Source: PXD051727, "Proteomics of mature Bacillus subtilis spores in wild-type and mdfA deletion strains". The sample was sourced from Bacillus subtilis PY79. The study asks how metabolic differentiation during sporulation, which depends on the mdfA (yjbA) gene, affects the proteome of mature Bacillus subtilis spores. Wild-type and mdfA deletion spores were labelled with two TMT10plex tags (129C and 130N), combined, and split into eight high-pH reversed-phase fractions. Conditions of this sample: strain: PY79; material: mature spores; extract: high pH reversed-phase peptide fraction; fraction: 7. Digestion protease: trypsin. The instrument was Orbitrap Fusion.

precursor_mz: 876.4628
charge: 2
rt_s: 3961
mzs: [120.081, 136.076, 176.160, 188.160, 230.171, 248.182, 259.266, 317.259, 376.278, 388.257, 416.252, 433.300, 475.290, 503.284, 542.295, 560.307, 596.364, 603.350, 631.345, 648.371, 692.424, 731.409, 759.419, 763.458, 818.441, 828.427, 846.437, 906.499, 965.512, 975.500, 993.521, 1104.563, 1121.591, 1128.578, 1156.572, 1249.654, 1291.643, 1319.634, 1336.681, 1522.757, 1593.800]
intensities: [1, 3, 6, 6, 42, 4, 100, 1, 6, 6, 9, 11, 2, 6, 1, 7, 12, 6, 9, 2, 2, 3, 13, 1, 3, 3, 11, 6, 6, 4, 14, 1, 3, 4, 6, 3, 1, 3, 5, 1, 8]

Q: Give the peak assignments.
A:
376.278: y1
433.300: y2
596.364: y3
906.499: y5
1121.591: y7
1249.654: y9
1336.681: y10
416.252: b1
503.284: b2
560.307: b3
631.345: b4
846.437: b6
1156.572: b8
1319.634: b9
1104.563: y7-NH3
542.295: b3-H2O
828.427: b6-H2O
975.500: b7-H2O
388.257: a1
475.290: a2
603.350: a4
818.441: a6
1128.578: a8
1291.643: a9
120.081: imm F
136.076: imm Y
230.171: intact tag

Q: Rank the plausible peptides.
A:
  [+229.1629]-WSGAQSFYYGK[+229.1629], confident, 99%

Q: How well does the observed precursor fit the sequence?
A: The deviation from the calculated m/z of 876.4615 is +1.5 ppm.